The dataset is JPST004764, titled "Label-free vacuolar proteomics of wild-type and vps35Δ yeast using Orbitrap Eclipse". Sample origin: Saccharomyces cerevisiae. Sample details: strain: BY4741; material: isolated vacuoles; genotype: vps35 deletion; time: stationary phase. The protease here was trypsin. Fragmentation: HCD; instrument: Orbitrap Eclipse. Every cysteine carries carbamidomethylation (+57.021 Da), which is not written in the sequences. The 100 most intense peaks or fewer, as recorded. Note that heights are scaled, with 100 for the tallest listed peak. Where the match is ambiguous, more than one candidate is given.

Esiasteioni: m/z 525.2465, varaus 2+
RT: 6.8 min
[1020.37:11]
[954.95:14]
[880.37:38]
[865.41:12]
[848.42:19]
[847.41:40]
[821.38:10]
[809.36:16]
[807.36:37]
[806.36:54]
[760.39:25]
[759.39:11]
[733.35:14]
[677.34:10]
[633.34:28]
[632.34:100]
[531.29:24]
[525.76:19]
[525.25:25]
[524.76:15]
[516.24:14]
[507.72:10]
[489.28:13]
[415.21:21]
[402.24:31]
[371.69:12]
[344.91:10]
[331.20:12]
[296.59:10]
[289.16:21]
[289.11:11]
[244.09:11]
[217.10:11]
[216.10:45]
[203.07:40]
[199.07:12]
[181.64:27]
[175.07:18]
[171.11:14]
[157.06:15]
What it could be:
* SDSQTEINR 99%
PTMs: none
Formula: C40H68N14O19
Monoisotopic mass: 1048.4785 Da
Explained intensity: 51%
Bonds covered: 6 of 8
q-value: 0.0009
Measured neutral mass: 1048.478 Da
Termini: one end was not made by the enzyme
Order not fixed by the main ion series: S1-D2, N8-R9
Fragment matches:
175.07	a(2)+
203.07	b(2)+
216.10	internal SQ
217.10	internal SQ M+1
289.16	y(2)+
371.69	y(6)-H2O++
402.24	y(3)+
415.21	y(7)-H2O++
516.24	precursor-H2O++
531.29	y(4)+
632.34	y(5)+
633.34	y(5)+ M+1
760.39	y(6)+
847.41	y(7)+
848.42	y(7)+ M+1